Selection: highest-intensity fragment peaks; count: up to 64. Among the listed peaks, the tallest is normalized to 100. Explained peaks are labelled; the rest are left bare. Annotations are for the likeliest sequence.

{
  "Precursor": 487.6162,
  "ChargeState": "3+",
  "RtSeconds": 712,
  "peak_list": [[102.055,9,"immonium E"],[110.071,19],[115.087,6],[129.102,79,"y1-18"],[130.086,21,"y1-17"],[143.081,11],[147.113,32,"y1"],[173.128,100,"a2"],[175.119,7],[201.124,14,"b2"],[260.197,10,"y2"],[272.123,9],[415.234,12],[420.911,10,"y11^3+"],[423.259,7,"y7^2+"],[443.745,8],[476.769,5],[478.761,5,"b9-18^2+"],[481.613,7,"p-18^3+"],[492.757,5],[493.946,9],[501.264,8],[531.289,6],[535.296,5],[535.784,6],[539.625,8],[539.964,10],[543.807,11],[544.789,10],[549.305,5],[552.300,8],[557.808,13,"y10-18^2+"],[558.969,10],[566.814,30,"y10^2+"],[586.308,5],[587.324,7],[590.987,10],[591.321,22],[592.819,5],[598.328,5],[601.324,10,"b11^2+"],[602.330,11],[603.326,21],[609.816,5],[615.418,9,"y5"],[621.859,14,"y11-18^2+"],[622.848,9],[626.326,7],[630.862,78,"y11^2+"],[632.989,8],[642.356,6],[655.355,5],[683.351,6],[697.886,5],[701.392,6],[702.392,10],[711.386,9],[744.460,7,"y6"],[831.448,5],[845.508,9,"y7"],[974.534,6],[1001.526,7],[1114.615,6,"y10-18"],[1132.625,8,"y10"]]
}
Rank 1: SIKGTETEKNLLK
Conf.: confident, 99%
Alternative assignments: none
Formula: C63H113N17O22
Calculated monoisotopic mass: 1459.8246 Da
Precursor mass error: +1.5 ppm
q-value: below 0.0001
Protein match: Rubrerythrin (Amuc_2072, B2UPB0)
Protein positions: 3-15
Measured neutral mass: 1459.827 Da

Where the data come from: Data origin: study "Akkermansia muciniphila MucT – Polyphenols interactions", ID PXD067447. The origin of the sample is Akkermansia muciniphila ATCC BAA-835. Sample details: strain: MucT (ATCC BAA-835); material: cells; medium: basal medium; treatment: vehicle control; time: 21 h. Proteins were digested with trypsin. For these measurements the instrument was Orbitrap Exploris 480 and fragmentation was done by HCD.